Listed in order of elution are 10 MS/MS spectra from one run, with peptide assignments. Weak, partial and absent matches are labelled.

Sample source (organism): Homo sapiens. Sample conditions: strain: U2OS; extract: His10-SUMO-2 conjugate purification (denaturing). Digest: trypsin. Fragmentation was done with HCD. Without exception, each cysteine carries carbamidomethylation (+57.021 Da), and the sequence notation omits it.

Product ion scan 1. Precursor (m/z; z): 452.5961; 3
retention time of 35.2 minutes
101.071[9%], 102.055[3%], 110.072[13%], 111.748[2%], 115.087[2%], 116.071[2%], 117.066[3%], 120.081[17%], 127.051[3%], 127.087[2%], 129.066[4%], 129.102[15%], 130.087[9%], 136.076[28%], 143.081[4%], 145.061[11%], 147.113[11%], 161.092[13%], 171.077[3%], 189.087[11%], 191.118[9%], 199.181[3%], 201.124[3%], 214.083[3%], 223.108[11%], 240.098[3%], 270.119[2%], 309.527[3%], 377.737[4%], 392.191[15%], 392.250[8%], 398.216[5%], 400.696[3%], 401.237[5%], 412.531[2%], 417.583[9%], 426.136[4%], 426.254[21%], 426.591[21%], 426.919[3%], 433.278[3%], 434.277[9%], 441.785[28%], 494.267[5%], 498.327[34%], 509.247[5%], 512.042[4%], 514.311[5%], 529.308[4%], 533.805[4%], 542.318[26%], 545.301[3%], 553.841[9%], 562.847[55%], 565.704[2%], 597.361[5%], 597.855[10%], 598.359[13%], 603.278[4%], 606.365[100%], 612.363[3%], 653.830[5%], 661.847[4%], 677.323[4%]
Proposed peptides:
  (carb)-TSEIVLRPRNK (0.99)
Mods: carbamylation on the N-terminus
Monoisotopic mass: 1354.7681 Da
Protein match: DNA damage-binding protein 2 (DDB2, Q92466)
Protein's organism: Homo sapiens
Order taken from the database: L6-R7, P8-N10
Peak assignments:
102.055,imm E
117.066,a1
129.102,y1-H2O
130.087,y1-NH3
145.061,b1
147.113,y1
214.083,b2-H2O
392.250,y6(2+)
441.785,y7(2+)
498.327,y8(2+)
514.311,y4
553.841,y9-H2O(2+)
562.847,y9(2+)
597.361,y10-H2O(2+)
597.855,y10-NH3(2+)
598.359,y10-NH3(2+) isotope
606.365,y10(2+)

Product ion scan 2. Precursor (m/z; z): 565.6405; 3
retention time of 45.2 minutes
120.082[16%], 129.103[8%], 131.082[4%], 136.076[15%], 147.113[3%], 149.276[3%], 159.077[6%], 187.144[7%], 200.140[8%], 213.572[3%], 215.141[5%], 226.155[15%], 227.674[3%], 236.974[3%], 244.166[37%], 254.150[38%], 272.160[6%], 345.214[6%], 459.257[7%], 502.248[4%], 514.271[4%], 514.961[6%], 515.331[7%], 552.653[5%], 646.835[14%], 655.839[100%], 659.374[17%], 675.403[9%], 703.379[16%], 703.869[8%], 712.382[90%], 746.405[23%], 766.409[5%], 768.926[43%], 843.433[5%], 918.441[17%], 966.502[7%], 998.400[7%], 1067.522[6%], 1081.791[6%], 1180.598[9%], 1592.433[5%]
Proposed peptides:
  GTLLGRTSYSSINTPK (0.99)
Mods: none
Monoisotopic mass: 1693.8999 Da
Protein match: Serine-rich coiled-coil domain-containing protein 2 (CCSER2, Q9H7U1)
Protein's organism: Homo sapiens
Order taken from the database: G1-T2, G5-Y9, S11-I12
Peak assignments:
129.103,y1-H2O
131.082,a2
136.076,imm Y
147.113,y1
159.077,b2
187.144,internal-TL-CO
215.141,internal-TL
226.155,y2-H2O
244.166,y2
254.150,b3-H2O
272.160,b3
345.214,y3
459.257,y4
646.835,y12-H2O(2+)
655.839,y12(2+)
659.374,y6
703.379,y13-H2O(2+)
703.869,y13-NH3(2+)
712.382,y13(2+)
746.405,y7
768.926,y14(2+)

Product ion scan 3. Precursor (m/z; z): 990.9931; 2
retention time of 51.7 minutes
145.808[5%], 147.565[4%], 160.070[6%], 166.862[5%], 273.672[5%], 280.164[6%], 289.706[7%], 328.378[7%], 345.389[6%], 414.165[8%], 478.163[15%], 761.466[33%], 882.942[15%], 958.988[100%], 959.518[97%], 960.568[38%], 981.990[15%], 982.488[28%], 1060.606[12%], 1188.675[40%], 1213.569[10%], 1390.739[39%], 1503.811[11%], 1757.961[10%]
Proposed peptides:
  TDNM(ox)LSDQTPTPTRFLK (0.90)
Mods: oxidation on M4
Monoisotopic mass: 1979.9622 Da
Protein match: Cyclic AMP-responsive element-binding protein 5 (CREB5, Q02930)
Protein's organism: Homo sapiens
Order taken from the database: T1-D2, N3-M4, S6-D7, T9-T11, P12-K17
Peak assignments:
478.163,b4
761.466,y6
882.942,y15(2+)
958.988,prec-CH4SO(2+)
981.990,prec-H2O(2+)
982.488,prec-NH3(2+)
1060.606,y9
1188.675,y10
1390.739,y12
1503.811,y13

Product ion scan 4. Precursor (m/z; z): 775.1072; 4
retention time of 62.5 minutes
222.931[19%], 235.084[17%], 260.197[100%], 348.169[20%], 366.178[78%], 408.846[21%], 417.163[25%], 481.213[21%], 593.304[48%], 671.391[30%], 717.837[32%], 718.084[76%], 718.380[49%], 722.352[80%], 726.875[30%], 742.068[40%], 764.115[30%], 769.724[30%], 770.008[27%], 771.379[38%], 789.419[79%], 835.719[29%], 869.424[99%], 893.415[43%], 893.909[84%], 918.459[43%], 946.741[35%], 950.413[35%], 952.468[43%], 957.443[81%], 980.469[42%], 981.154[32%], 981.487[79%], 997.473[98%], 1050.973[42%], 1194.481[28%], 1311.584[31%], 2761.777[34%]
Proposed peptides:
  DIHNLEFQWQEDERNSHEAPMTEIK isolated at M+1 (0.75)
  DIHNLEFQWQ(deam)EDERNSHEAPMTEIK (0.15)
Either deamidation, or the instrument picked a heavier isotope.
Protein match: Zinc finger protein 813 (ZNF813, Q6ZN06)
Protein's organism: Homo sapiens
Peak assignments (top candidate):
260.197,y2
348.169,b3-H2O
366.178,b3
593.304,b5
717.837,y23(4+)
718.084,y23(4+) isotope
718.380,y6
722.352,b6
770.008,b18(3+)
771.379,y13(2+)
789.419,y7
869.424,b7
893.415,y15(2+)
893.909,y15(2+) isotope
918.459,y8
957.443,y16(2+)
997.473,b8

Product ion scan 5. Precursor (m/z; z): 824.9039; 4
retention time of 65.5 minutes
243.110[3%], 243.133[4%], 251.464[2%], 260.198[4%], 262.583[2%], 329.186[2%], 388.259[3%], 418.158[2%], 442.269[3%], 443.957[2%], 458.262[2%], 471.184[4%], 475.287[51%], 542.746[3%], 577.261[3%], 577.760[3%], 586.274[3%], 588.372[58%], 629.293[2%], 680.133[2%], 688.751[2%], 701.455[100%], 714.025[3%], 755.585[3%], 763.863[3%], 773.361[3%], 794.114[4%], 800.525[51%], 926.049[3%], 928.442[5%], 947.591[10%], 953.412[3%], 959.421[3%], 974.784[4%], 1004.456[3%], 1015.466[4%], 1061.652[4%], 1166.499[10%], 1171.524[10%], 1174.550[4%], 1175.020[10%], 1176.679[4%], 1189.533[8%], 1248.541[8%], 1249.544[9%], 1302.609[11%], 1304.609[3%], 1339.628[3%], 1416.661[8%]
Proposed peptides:
  LESKPSNGDSSSINQSADSGGTDNFVLISQLK isolated at M+1 (0.85)
Mods: none
Monoisotopic mass: 3294.5852 Da
Protein match: Protein FAM76B (FAM76B, Q5HYJ3)
Protein's organism: Homo sapiens
Order taken from the database: L1-E2, S3-K4, P5-D9, Q15-T22, L31-K32
Peak assignments:
243.110,internal-NQ
243.133,b2
260.198,y2
388.259,y3
442.269,internal-LISQ
458.262,b4
471.184,internal-PSNGD
475.287,y4
542.746,b11-H2O(2+)
586.274,b12-H2O(2+)
588.372,y5
701.455,y6
763.863,b15-H2O(2+)
800.525,y7
928.442,b9
947.591,y8
1015.466,b10
1061.652,y9
1166.499,b24-NH3(2+)
1171.524,b12-H2O
1175.020,b24(2+)
1176.679,y10
1189.533,b12
1248.541,b25(2+)
1302.609,b13
1416.661,b14

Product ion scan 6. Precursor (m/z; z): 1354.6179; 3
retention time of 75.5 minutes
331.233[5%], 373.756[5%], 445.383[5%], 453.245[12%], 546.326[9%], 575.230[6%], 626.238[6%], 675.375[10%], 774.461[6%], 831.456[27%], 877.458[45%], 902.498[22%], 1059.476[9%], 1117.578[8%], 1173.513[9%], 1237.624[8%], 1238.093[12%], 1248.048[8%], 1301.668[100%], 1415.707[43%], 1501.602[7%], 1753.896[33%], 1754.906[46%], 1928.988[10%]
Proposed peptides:
  DSPYYQGFESYYSPSYAQSSPGALNPSSQAGVESQALK isolated at M+1 (0.85)
Mods: none
Monoisotopic mass: 4059.8287 Da
Protein match: Zinc finger protein 609 (ZNF609, O15014)
Protein's organism: Homo sapiens
Order taken from the database: D1-Y5, Q6-S13, P14-S20, P21-L24, P26-S27, S28-Q29, G31-V32, S34-Q35, A36-K38
Peak assignments:
331.233,y3
453.245,internal-PGALN
546.326,y5
626.238,b5
675.375,y6
831.456,y8
877.458,y18(2+)
902.498,y9
1117.578,y11
1237.624,y25(2+)
1301.668,y13
1415.707,y14
1753.896,y18
1754.906,y18 isotope

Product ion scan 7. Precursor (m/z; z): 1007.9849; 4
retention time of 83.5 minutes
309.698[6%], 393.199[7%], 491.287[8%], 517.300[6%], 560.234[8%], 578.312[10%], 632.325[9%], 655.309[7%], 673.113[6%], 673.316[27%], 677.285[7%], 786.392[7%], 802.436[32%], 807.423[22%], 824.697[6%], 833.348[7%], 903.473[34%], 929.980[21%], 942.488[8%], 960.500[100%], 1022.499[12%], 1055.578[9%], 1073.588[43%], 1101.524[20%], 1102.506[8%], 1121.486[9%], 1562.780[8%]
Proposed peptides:
  TNESQISNNINMQSYSVEMPTVSSSGGIIGTGIDELQK (0.90)
Mods: none
Monoisotopic mass: 4027.8991 Da
Protein match: Zinc finger protein 281 (ZNF281, Q9Y2X9)
Protein's organism: Homo sapiens
Order taken from the database: T1-Q5, S7-I10, N11-M19, P20-I28, G32-I33, E35-K38
Peak assignments:
517.300,y4
560.234,b5
632.325,y5
655.309,b6-H2O
673.316,b6
802.436,y7
903.473,y8
929.980,y19(2+)
942.488,y9-H2O
960.500,y9
1055.578,y10-H2O
1073.588,y10
1101.524,b10

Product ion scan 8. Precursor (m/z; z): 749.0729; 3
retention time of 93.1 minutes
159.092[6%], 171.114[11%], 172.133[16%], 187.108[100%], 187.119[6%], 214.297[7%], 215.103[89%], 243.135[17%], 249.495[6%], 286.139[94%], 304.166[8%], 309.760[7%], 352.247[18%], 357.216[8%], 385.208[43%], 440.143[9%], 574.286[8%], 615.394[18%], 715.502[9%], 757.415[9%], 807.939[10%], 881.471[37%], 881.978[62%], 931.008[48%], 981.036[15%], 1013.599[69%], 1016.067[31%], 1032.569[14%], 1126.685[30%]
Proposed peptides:
  DVAVVFTEEELGLLDLAQRK (0.90)
Mods: none
Monoisotopic mass: 2244.2002 Da
Order taken from the database: D1-V2, L11-D15, L16-K20
Peak assignments:
171.114,internal-VA
187.108,a2
215.103,b2
243.135,internal-EL
286.139,b3
357.216,a4
385.208,b4
615.394,y5
757.415,y13(2+)
807.939,y14(2+)
881.471,y15(2+)
881.978,y15(2+) isotope
931.008,y16(2+)
1016.067,y18(2+)
1126.685,y10

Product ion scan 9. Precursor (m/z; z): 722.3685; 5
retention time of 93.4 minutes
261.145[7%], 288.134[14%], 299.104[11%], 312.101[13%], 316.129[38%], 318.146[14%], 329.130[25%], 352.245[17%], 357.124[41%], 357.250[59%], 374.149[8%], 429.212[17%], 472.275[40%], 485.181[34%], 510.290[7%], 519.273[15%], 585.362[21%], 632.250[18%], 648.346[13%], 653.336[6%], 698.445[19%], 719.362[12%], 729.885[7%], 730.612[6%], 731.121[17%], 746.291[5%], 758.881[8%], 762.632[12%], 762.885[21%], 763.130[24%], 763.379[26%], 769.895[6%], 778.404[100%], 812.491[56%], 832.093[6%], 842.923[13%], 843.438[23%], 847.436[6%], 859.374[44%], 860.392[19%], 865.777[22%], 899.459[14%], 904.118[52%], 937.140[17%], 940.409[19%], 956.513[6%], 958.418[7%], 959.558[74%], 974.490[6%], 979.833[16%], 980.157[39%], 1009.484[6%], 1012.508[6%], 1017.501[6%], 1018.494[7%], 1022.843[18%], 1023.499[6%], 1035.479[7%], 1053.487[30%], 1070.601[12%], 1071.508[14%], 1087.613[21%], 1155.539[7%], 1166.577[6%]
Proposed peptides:
  WELLQQVDTSTRTHNLEPYFESFINNLRR isolated at M+1 (0.85)
Mods: none
Monoisotopic mass: 3605.8015 Da
Protein match: Keratin, type II cytoskeletal 1 (KRT1, P04264)
Protein's organism: Homo sapiens
Order taken from the database: W1-E2, L4-Q5, S10-N15, F20-E21, S22-R29
Peak assignments:
288.134,a2
316.129,b2
429.212,b3
510.290,y8(2+)
519.273,y12(3+)
648.346,y10(2+)
653.336,b5-NH3
729.885,y11(2+)
769.895,y12-NH3(2+)
778.404,y12(2+)
832.093,y20(3+)
842.923,y13(2+)
865.777,y21(3+)
899.459,y14(2+)
904.118,y22(3+)
937.140,y23(3+)
979.833,y24(3+)
1012.508,b8
1017.501,b17-H2O(2+)

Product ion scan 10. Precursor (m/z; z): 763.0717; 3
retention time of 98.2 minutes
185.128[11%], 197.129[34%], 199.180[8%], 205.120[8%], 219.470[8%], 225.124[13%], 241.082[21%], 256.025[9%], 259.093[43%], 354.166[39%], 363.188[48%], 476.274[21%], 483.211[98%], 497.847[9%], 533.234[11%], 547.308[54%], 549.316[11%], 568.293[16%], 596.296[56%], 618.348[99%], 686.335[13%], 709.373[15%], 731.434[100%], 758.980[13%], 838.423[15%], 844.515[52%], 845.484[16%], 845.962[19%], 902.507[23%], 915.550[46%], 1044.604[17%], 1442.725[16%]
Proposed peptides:
  Q(deam)LEEILEMKQEALLAAISEK (0.80)
  QLEEILEMKQEALLAAISEK isolated at M+1 (0.10)
Either deamidation, or the instrument picked a heavier isotope.
Protein match: ERC protein 2 (ERC2, O15083)
Protein's organism: Homo sapiens
Peak assignments (top candidate):
185.128,internal-AL
225.124,b2-H2O
241.082,internal-EE-H2O
259.093,internal-EE
354.166,b3-H2O
363.188,y3
476.274,y4
483.211,b4-H2O
547.308,y5
596.296,b5-H2O
618.348,y6
709.373,b6-H2O
731.434,y7
838.423,b7-H2O
844.515,y8
915.550,y9
1044.604,y10